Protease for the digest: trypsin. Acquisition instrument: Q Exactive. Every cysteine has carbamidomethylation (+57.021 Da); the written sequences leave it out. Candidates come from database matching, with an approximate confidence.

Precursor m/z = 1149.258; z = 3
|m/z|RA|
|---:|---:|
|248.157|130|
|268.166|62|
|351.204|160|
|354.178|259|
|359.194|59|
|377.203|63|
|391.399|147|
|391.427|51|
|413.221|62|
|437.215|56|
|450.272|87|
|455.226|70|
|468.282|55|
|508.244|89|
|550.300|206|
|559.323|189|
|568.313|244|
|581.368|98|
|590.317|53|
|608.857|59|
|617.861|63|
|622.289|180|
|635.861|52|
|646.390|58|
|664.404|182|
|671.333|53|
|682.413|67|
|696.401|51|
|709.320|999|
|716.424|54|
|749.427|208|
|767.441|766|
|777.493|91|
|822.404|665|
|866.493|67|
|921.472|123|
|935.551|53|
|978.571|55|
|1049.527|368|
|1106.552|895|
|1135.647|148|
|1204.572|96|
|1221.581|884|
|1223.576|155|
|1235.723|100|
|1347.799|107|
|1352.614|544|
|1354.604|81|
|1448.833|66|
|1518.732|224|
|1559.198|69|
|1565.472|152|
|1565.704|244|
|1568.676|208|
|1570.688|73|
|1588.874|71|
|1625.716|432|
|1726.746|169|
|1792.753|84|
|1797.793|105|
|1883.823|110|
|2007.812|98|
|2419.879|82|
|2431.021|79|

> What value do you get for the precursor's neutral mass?
3444.752 Da. Working: subtract the proton mass 1.00728 from the m/z, then multiply by 3.

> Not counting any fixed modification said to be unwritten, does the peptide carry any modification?
Yes, this peptide carries deamidation on N23.

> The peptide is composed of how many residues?
A total of 34 residues.

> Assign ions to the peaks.
* 709.320 = y6
* 1106.552 = y11
* 1221.581 = y12
* 767.441 = b7
* 822.404 = y7
* 1352.614 = y13
* 1625.716 = y16
* 1049.527 = y10
* 354.178 = internal PQQ
* 568.313 = internal PQQTI
* 749.427 = b7-H2O
* 559.323 = b11-H2O++
* 622.289 = y5
* 1726.746 = y17
* 1135.647 = b11
* 248.157 = y2
* 921.472 = y8
* 1347.799 = b13
* 1797.793 = y18
* 581.368 = internal PIGTVL
* 508.244 = y4
* 455.226 = internal PQQT
* 1448.833 = b14
* 377.203 = y3
* 617.861 = b12++
* 268.166 = internal PIG
* 359.194 = y3-H2O
* 608.857 = b12-H2O++
* 468.282 = internal PIGTV

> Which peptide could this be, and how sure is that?
AKPQQTIPIGTVLTLSATGSEMN[+0.9840]GGAVISNMETK
Posterior probability: 0.99
Next best: none close

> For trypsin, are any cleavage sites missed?
Missed cleavages: none.

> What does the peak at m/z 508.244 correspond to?
Ion y4 is the peak at m/z 508.244: the last 4 residues (METK), charge 1+.

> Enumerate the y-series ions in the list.
y2, y3, y4, y5, y6, y7, y8, y10, y11, y12, y13, y16, y17 and y18.